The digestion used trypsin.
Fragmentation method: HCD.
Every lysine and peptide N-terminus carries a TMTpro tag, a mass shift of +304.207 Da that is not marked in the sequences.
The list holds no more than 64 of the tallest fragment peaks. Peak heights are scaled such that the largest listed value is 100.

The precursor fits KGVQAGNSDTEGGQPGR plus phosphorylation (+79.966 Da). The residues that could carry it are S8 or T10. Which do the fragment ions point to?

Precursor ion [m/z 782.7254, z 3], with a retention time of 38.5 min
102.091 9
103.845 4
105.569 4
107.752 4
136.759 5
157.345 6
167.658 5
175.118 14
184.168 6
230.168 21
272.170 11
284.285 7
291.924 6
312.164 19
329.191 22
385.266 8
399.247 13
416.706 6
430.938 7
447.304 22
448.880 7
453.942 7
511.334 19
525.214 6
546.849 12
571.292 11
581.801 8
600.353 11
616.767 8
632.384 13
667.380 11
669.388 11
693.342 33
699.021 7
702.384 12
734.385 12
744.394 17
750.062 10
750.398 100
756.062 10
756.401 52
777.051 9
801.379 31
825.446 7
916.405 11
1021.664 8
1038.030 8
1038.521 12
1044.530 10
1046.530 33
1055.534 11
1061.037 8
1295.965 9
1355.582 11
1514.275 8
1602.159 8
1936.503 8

Localized to S8: KGVQAGNS(ph)DTEGGQPGR. Modification at S8 explains y8 at 801.379 and y9 at 916.405; modification at T10 does not.

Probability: 99%
Peaks accounted for: y1 175.118 | y3-NH3 312.164 | y3 329.191 | b3++ 447.304 | b4++ 511.334 | b5++ 546.849 | y6 571.292 | b7++ 632.384 | prec-H3PO4+++ 750.062 | prec-NH3+++ 777.051 | y8 801.379 | y9 916.405 | b4 1021.664 | y14-H3PO4 1355.582